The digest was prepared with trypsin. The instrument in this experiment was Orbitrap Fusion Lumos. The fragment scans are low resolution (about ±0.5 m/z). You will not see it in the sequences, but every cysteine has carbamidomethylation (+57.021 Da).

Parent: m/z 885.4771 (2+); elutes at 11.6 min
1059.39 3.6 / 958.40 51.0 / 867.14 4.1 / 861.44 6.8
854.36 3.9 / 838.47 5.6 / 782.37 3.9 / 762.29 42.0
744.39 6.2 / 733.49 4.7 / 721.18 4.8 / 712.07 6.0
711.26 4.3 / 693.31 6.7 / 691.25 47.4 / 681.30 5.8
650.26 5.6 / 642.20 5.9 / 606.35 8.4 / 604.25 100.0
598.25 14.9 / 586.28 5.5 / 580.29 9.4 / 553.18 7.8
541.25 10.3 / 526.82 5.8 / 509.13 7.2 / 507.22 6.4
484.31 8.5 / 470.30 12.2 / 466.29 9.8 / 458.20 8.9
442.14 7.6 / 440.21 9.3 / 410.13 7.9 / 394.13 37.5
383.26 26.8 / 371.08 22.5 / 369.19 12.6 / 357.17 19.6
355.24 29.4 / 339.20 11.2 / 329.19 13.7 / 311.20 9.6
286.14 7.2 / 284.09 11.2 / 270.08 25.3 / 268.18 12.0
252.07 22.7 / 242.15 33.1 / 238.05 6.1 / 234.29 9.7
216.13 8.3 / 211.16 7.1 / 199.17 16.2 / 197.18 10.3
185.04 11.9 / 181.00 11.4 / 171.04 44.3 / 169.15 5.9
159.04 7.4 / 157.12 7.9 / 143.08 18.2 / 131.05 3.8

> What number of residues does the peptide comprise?
Its length is 18 residues.

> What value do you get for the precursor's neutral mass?
Applying (m/z − 1.00728) × 2 yields 1768.940 Da.

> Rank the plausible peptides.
{"GLASPTAITPVASPICSK": "99%"}

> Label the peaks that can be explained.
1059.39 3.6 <y10> / 958.40 51.0 <y9> / 867.14 4.1 <none> / 861.44 6.8 <y8>
854.36 3.9 <none> / 838.47 5.6 <none> / 782.37 3.9 <none> / 762.29 42.0 <y7>
744.39 6.2 <y7-H2O> / 733.49 4.7 <none> / 721.18 4.8 <none> / 712.07 6.0 <none>
711.26 4.3 <b8> / 693.31 6.7 <b8-H2O> / 691.25 47.4 <y6> / 681.30 5.8 <none>
650.26 5.6 <none> / 642.20 5.9 <none> / 606.35 8.4 <none> / 604.25 100.0 <y5>
598.25 14.9 <b7> / 586.28 5.5 <y5-H2O> / 580.29 9.4 <b7-H2O> / 553.18 7.8 <none>
541.25 10.3 <none> / 526.82 5.8 <none> / 509.13 7.2 <b6-H2O> / 507.22 6.4 <y4>
484.31 8.5 <none> / 470.30 12.2 <none> / 466.29 9.8 <none> / 458.20 8.9 <none>
442.14 7.6 <none> / 440.21 9.3 <none> / 410.13 7.9 <none> / 394.13 37.5 <y3>
383.26 26.8 <none> / 371.08 22.5 <none> / 369.19 12.6 <none> / 357.17 19.6 <none>
355.24 29.4 <none> / 339.20 11.2 <none> / 329.19 13.7 <b4> / 311.20 9.6 <b4-H2O>
286.14 7.2 <none> / 284.09 11.2 <none> / 270.08 25.3 <none> / 268.18 12.0 <none>
252.07 22.7 <none> / 242.15 33.1 <b3> / 238.05 6.1 <none> / 234.29 9.7 <none>
216.13 8.3 <y2-H2O> / 211.16 7.1 <none> / 199.17 16.2 <none> / 197.18 10.3 <none>
185.04 11.9 <none> / 181.00 11.4 <none> / 171.04 44.3 <b2> / 169.15 5.9 <none>
159.04 7.4 <none> / 157.12 7.9 <none> / 143.08 18.2 <a2> / 131.05 3.8 <none>

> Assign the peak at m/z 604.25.
The signal at m/z 604.25 corresponds to y5, namely the last 5 residues (PICSK), charge 1+.

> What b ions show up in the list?
b2, b3, b4, b7 and b8.

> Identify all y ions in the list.
y3, y4, y5, y6, y7, y8, y9 and y10.